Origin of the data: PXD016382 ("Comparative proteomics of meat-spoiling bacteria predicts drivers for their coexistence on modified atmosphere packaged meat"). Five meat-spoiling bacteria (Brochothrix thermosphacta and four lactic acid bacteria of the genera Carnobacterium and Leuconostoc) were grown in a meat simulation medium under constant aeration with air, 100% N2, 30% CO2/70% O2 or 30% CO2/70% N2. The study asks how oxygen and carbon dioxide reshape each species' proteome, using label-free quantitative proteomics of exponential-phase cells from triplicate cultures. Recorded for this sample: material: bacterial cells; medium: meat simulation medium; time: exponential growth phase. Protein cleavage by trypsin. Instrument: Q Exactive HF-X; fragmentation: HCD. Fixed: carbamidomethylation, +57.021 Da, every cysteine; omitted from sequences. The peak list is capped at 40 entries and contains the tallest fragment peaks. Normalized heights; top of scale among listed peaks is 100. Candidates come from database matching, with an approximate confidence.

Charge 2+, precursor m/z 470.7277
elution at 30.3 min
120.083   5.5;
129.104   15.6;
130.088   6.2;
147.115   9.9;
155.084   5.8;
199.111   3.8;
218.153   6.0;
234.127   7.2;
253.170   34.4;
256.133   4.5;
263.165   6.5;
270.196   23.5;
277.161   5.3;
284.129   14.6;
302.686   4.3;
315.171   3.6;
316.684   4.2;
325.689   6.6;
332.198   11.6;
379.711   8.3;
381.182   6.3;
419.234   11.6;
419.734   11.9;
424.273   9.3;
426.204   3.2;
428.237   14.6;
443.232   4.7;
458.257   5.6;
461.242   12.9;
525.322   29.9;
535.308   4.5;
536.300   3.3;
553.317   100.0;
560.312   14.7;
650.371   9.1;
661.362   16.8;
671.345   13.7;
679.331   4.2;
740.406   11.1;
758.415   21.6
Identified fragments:
ion	m/z
y1	147.115
y5	679.331
y1-NH3	130.088
a2	234.127
F immonium	120.083
Peptide call: NFYTHMK
Confidence: highly likely, 90%
Share of listed intensity explained: 7%
Bond coverage: 2 of 6
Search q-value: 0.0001
Taxon: Brochothrix thermosphacta
Order taken from the database: N1-F2, Y3-M6